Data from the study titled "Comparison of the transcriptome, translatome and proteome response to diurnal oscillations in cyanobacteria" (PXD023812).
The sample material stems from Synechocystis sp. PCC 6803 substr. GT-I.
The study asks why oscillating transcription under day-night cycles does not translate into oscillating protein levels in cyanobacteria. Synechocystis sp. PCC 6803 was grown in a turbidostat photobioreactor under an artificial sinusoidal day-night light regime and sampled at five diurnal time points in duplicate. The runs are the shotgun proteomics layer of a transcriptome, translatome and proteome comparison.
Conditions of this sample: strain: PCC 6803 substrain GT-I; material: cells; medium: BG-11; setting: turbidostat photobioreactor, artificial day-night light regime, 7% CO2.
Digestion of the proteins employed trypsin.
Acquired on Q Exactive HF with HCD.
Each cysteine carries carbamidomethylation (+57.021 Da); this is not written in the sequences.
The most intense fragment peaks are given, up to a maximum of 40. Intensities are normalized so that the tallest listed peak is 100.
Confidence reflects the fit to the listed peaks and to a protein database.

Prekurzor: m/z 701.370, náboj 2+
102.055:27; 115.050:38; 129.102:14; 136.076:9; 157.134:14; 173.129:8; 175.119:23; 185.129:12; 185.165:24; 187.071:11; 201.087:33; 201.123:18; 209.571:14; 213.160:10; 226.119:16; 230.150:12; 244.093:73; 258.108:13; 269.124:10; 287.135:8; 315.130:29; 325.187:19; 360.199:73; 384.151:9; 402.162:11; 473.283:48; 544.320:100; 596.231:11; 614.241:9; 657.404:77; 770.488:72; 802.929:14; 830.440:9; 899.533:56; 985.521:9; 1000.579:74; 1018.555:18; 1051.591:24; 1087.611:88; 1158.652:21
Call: GGEASTELLALGQR
Estimated confidence: 0.99
Calculated monoisotopic mass: 1400.7260 Da
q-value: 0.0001
Organism: Synechocystis sp.
Identified fragments:
102.055:27 <immonium E>; 115.050:38 <b2>; 129.102:14 <?>; 136.076:9 <?>; 157.134:14 <int LA-CO>; 173.129:8 <?>; 175.119:23 <y1>; 185.129:12 <int LA>; 185.165:24 <?>; 187.071:11 <int GE>; 201.087:33 <int EA>; 201.123:18 <?>; 209.571:14 <?>; 213.160:10 <?>; 226.119:16 <?>; 230.150:12 <?>; 244.093:73 <b3>; 258.108:13 <int GEA>; 269.124:10 <?>; 287.135:8 <a4>; 315.130:29 <b4>; 325.187:19 <?>; 360.199:73 <y3>; 384.151:9 <b5-H2O>; 402.162:11 <b5>; 473.283:48 <y4>; 544.320:100 <y5>; 596.231:11 <?>; 614.241:9 <b7-H2O>; 657.404:77 <y6>; 770.488:72 <y7>; 802.929:14 <?>; 830.440:9 <?>; 899.533:56 <y8>; 985.521:9 <?>; 1000.579:74 <y9>; 1018.555:18 <?>; 1051.591:24 <?>; 1087.611:88 <y10>; 1158.652:21 <y11>